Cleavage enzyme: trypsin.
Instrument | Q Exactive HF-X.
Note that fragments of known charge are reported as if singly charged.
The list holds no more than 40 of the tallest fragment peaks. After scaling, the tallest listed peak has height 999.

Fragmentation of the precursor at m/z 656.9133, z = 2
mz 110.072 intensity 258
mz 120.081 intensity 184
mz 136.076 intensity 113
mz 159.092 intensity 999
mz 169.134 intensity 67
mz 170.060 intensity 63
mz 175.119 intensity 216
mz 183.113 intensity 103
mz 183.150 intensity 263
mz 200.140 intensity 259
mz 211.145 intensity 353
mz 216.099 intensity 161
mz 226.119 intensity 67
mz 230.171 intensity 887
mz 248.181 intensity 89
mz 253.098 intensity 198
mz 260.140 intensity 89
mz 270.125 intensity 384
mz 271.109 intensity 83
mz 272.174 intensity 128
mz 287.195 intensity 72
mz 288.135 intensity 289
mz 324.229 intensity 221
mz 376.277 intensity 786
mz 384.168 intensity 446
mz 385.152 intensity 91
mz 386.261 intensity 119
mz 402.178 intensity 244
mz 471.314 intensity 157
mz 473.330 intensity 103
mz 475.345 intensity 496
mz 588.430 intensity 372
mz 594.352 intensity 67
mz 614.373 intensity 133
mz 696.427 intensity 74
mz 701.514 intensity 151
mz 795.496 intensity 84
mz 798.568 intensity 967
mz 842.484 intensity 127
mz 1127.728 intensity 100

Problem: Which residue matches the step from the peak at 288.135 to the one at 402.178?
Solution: Taking the difference yields 114.043, in agreement with asparagine (N), residue mass 114.043.

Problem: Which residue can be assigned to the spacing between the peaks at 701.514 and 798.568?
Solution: A gap of 97.054 fits proline (P), residue mass 97.053.

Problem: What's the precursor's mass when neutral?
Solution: Applying (m/z − 1.00728) × 2 yields 1311.812 Da.

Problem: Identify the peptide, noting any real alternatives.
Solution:
  WTNIPLLVK(+229.16) (99%)

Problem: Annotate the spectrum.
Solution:
- immonium W, 159.092
- IP-28 internal, 183.150
- IP internal, 211.145
- TN internal, 216.099
- intact tag, 230.171
- a2, 260.140
- b2-18, 270.125
- b2, 288.135
- IPL internal, 324.229
- y1, 376.277
- b3-18, 384.168
- b3-17, 385.152
- b3, 402.178
- y2, 475.345
- y3, 588.430
- y4, 701.514
- y5, 798.568

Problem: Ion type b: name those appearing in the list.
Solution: b2 and b3.

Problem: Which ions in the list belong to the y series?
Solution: y1, y2, y3, y4 and y5.

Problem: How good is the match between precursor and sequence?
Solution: Calc. m/z 656.9132, error +0.2 ppm.

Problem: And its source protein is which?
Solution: Importin-9 (IPO9, Q96P70), residues 908 to 916.